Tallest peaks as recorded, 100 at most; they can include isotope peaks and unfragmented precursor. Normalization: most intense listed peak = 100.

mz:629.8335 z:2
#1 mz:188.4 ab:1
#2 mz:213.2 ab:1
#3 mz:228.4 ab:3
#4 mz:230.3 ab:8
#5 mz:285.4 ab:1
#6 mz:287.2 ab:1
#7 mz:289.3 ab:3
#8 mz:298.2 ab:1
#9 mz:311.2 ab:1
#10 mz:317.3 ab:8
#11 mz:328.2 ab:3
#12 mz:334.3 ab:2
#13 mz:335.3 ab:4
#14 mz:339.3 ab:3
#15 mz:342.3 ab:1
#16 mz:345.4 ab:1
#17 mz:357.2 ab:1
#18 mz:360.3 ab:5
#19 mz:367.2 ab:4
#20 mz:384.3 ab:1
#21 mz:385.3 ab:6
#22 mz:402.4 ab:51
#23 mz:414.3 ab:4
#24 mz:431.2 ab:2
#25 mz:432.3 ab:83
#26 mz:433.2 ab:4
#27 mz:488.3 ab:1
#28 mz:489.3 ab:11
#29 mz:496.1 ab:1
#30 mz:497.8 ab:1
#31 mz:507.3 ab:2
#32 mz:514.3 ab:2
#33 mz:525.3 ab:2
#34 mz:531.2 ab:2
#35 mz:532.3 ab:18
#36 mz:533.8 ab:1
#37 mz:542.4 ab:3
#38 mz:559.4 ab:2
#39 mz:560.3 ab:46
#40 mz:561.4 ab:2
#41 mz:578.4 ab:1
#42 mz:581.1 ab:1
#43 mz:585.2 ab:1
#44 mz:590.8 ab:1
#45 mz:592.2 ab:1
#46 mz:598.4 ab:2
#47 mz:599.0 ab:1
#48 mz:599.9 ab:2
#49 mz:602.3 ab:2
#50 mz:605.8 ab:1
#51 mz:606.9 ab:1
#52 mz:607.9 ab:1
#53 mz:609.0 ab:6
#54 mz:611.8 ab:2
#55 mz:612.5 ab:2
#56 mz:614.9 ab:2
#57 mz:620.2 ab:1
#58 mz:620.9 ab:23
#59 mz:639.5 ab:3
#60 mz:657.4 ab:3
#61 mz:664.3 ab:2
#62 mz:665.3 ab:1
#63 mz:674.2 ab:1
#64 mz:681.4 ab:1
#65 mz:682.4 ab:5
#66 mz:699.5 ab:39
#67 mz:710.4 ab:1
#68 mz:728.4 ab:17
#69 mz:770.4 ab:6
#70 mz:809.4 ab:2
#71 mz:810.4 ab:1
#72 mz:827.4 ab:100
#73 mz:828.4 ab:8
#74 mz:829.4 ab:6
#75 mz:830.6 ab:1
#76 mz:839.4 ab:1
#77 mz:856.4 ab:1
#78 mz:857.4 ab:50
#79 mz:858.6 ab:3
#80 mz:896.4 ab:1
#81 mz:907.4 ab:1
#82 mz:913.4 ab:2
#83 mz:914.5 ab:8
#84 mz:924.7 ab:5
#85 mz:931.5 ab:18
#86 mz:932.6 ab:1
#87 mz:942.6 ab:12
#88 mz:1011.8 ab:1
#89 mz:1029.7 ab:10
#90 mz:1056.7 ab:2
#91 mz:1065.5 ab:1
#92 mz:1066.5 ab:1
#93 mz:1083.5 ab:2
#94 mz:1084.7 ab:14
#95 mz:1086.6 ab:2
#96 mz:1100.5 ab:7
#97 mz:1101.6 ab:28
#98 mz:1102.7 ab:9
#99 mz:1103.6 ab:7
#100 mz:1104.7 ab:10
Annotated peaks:
402.4 → y3 +GK(ac)R
699.5 → y6 +PAE
770.4 → y7 +A
827.4 → y8 +G
942.6 → y9 +D
317.3 → b1 +(tmt)-S
432.3 → b2 +D
489.3 → b3 +G
560.3 → b4 +A
657.4 → b5 +P
728.4 → b6 +A
857.4 → b7 +E
914.5 → b8 +G
1084.7 → b9 +K(ac)
328.2 → y2-NH3
385.3 → y3-NH3
514.3 → y4-NH3
682.4 → y6-NH3
542.4 → b4-H2O
639.5 → b5-H2O
289.3 → a1
532.3 → a4
620.9 → precursor-H2O^2
433.2 → b2 M+1
561.4 → b4 M+1
828.4 → y8 M+1
858.6 → b7 M+1
Best candidate: (tmt)-SDGAPAEGK(ac)R (prob. 0.99)
Theoretical neutral mass: 1257.6516 Da
Error: +0.7 ppm
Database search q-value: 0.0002
Organism: Homo sapiens
Observed mass: 1257.652 Da
Stretches of unproven order: none

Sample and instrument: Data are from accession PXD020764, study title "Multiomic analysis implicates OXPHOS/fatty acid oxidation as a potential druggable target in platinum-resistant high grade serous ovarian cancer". Organism(s): Homo sapiens. Conditions of this sample: material: cells; health: high grade serous ovarian cancer; extract: acetyl-lysine peptide enrichment (acetylome); multiplexed conditions: cell line pairs (platinum-sensitive and resistant), carboplatin 8 h, 24 h or vehicle, plus bridge channel. The enzyme used for digestion was trypsin. Spectra were recorded on Orbitrap Fusion using CID fragmentation. MS2 resolution: low (0.5 m/z tolerance).